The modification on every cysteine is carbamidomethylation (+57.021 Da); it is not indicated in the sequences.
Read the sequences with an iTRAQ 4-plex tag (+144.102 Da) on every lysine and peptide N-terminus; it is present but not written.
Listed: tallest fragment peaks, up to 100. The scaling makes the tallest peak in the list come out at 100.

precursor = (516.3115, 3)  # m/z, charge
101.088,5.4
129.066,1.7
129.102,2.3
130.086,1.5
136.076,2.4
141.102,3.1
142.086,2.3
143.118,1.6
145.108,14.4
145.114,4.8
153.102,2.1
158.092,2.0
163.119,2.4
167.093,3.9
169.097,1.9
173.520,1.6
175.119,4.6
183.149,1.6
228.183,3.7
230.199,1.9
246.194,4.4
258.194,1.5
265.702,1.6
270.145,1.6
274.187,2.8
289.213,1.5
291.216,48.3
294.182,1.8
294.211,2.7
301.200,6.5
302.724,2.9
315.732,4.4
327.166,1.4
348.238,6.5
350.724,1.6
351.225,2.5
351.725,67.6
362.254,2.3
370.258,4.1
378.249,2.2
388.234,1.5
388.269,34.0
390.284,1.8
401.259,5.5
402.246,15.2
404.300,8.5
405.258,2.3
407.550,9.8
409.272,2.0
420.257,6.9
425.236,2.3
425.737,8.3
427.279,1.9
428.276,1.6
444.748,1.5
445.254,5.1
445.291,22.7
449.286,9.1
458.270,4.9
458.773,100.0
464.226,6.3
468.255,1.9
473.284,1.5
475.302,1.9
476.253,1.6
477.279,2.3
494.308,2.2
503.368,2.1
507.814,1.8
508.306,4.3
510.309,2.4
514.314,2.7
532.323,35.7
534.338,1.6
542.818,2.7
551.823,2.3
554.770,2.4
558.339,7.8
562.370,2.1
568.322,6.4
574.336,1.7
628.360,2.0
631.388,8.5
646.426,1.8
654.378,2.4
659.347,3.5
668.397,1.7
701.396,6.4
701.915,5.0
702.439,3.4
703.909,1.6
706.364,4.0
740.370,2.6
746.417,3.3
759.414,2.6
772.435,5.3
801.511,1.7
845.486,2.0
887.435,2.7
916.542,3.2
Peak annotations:
291.22 → y1
388.27 → y2
445.29 → y3
532.32 → y4
631.39 → y5
746.42 → y6
845.49 → y7
258.19 → b1
265.70 → b2++
294.21 → b3++
702.44 → b4
351.73 → b4++
801.51 → b5
401.26 → b5++
916.54 → b6
458.77 → b6++
508.31 → b7++
551.82 → b8++
274.19 → y1-NH3
370.26 → y2-H2O
427.28 → y3-H2O
514.31 → y4-H2O
542.82 → b8-H2O++
230.20 → a1
510.31 → precursor-H2O+++
445.25 → KGD internal
Candidate: LKGDVDVSGPK (prob. 0.99)
Calculated mass: 1545.9092 Da; Intensity explained: 58%; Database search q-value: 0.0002; Stretches of unproven order: none

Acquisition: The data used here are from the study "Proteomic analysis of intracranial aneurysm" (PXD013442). The sample was taken from Homo sapiens. Proteolysis was carried out with trypsin. How were the spectra acquired? On LTQ Orbitrap, using HCD.